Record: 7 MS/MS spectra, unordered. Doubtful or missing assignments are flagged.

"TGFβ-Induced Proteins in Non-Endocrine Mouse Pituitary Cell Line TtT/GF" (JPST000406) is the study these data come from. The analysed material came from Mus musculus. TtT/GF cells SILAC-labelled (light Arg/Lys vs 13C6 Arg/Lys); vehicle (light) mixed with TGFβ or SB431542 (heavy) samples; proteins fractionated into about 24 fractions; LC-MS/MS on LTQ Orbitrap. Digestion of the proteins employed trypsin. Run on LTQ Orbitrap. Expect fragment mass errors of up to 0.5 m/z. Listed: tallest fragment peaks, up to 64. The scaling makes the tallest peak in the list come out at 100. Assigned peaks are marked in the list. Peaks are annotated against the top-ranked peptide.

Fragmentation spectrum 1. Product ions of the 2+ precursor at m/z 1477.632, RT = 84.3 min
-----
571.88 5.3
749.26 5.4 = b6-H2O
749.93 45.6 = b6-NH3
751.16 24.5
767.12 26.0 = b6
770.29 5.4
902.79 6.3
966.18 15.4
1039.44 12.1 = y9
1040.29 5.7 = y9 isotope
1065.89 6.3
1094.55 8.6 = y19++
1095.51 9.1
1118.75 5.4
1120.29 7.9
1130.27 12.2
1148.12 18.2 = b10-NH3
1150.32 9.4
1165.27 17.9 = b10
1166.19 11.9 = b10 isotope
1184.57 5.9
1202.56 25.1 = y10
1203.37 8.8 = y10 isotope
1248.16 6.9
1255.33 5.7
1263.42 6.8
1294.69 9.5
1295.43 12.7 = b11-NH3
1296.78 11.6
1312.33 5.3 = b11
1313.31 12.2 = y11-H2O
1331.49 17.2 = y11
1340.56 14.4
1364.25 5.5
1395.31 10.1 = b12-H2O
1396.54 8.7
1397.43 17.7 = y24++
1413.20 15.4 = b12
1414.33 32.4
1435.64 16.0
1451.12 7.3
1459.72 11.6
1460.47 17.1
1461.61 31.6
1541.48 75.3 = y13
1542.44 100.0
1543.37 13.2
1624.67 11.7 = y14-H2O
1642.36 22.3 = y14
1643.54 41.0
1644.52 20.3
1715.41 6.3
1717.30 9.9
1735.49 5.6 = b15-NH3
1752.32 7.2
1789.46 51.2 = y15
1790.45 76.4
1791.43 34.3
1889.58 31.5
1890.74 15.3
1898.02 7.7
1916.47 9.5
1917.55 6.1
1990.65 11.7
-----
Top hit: C[+57.0215]DYDNVPTTVFTPLEYGC[+57.0215]C[+57.0215]GLSEEK, probability 0.90

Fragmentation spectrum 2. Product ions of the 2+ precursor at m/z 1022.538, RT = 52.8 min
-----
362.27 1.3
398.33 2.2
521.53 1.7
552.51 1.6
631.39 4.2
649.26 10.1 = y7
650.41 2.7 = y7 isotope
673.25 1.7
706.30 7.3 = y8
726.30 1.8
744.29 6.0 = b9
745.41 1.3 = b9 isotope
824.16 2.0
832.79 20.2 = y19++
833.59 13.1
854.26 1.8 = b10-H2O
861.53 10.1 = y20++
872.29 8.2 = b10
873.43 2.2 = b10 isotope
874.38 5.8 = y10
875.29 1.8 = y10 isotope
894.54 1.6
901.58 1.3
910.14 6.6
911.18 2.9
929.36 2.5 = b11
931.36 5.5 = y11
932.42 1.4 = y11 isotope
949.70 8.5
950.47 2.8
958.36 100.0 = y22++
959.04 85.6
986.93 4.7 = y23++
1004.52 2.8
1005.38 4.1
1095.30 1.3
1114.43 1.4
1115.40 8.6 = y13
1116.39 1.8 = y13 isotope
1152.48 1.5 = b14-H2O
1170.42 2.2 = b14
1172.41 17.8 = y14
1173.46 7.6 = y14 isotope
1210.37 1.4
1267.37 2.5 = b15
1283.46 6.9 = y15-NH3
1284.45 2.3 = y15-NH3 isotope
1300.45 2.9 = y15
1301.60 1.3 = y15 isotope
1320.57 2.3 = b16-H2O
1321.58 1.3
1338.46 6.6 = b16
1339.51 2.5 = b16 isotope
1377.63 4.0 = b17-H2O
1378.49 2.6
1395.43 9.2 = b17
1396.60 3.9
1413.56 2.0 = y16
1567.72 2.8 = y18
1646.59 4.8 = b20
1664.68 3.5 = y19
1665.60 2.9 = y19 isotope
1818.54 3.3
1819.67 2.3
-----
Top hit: AGPPGPPGLQGPSGPAGPPGPPGK, probability 0.99

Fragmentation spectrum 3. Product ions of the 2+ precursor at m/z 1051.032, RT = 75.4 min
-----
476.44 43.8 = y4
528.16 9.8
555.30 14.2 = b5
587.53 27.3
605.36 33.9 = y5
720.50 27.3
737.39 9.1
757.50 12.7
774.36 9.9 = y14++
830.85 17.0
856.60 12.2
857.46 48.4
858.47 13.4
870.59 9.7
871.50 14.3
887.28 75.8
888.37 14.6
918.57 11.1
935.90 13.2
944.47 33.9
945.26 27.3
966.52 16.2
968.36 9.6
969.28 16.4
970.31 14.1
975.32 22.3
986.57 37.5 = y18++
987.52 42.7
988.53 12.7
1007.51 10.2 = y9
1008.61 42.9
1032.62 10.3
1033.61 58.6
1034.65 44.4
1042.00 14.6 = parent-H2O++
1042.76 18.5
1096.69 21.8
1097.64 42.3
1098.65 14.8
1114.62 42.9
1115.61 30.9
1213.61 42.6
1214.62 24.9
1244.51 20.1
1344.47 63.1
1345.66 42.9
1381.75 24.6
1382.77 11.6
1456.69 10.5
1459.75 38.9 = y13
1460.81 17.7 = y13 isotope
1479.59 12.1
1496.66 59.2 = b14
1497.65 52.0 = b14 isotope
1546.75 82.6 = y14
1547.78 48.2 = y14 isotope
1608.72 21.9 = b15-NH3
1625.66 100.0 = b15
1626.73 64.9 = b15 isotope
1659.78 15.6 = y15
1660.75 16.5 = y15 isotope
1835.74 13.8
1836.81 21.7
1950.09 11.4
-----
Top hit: ELQALSRQPAEMAAELGMR, probability 0.60; another sequence or form, probability 0.40

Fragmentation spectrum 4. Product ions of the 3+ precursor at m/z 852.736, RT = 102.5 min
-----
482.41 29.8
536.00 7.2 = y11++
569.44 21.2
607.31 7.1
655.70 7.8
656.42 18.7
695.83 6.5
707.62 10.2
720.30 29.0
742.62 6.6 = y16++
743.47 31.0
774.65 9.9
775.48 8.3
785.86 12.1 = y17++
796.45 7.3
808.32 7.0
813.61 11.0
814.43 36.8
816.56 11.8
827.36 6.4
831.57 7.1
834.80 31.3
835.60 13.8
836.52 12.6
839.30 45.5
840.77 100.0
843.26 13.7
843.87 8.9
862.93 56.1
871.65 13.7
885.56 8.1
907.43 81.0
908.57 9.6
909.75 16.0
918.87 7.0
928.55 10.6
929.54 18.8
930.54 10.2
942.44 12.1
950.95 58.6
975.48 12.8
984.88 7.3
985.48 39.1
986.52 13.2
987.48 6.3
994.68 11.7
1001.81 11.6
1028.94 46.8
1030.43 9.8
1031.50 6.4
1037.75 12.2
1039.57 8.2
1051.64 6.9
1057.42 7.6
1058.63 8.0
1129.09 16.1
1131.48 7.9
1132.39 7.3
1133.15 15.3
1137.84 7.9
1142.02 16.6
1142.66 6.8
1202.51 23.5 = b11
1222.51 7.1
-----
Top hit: M[+15.9949]RPSSNTPVSEAAAASDSKGTSSSSK, probability 0.45; MRPSSNTP[+15.9949]VSEAAAASDSKGTSSSSK, probability 0.15; another sequence or form, probability 0.40
Same sequence; the site is what is uncertain.

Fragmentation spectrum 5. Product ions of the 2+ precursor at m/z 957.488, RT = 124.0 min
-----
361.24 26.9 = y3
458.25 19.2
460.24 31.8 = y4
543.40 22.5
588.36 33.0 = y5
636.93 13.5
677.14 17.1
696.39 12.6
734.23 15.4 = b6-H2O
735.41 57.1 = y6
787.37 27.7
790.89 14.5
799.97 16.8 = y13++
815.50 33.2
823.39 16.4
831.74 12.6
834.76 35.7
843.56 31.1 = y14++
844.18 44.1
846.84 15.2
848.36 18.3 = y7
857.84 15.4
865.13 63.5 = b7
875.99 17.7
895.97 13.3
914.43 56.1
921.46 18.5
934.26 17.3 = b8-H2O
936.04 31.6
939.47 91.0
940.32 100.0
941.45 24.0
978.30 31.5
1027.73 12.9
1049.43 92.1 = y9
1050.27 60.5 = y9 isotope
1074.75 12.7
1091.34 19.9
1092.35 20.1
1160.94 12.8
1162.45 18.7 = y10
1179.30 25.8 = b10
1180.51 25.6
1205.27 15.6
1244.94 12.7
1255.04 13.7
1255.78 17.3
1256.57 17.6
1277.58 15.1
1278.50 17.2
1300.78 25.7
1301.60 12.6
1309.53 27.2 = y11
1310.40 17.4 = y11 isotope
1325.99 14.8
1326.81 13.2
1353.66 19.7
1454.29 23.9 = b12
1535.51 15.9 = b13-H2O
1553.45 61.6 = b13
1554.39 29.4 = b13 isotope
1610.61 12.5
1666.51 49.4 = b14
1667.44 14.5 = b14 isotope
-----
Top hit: DISC[+57.0215]EFLSNIFQVLTK, probability 0.99

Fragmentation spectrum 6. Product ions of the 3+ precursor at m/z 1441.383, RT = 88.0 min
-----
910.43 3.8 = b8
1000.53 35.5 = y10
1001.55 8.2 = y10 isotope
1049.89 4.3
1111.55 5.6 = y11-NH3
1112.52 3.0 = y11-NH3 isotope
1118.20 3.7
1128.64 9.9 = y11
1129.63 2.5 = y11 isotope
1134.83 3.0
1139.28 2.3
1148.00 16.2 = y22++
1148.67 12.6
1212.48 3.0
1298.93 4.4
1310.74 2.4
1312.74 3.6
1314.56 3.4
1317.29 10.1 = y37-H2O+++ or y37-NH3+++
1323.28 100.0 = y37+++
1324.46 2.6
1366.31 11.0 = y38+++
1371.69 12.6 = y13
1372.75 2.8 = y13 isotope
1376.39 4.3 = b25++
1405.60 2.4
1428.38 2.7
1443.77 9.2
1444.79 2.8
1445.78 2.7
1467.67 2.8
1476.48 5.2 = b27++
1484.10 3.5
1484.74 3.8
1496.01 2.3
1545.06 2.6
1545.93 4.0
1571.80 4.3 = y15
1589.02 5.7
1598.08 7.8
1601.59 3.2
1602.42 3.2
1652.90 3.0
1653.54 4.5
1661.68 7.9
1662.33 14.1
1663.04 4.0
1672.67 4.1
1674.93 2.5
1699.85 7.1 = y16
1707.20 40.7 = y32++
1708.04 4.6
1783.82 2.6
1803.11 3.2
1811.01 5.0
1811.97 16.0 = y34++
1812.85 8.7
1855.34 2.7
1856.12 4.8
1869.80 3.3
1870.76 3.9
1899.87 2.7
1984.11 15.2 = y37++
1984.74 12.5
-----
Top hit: LLEPC[+57.0215]SPIPILTDAHELQPQAEGIQEAGWQPEAGTEALGR, probability 0.90

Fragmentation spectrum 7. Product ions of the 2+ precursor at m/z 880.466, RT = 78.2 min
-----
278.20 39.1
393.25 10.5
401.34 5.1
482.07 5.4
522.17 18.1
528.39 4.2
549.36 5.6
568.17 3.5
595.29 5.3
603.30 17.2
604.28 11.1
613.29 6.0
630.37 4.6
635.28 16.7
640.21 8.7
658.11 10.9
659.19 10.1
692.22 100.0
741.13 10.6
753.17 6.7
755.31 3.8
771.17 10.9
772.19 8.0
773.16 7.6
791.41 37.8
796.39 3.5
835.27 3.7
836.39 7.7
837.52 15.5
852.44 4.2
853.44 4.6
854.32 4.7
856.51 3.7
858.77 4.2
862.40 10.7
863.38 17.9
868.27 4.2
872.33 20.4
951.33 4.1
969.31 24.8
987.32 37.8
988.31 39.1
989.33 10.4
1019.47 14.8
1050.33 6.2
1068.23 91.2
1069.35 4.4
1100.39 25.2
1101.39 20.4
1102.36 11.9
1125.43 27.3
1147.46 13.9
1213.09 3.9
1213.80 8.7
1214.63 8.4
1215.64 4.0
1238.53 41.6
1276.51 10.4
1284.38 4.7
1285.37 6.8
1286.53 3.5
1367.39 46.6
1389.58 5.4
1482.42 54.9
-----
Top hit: no reliable match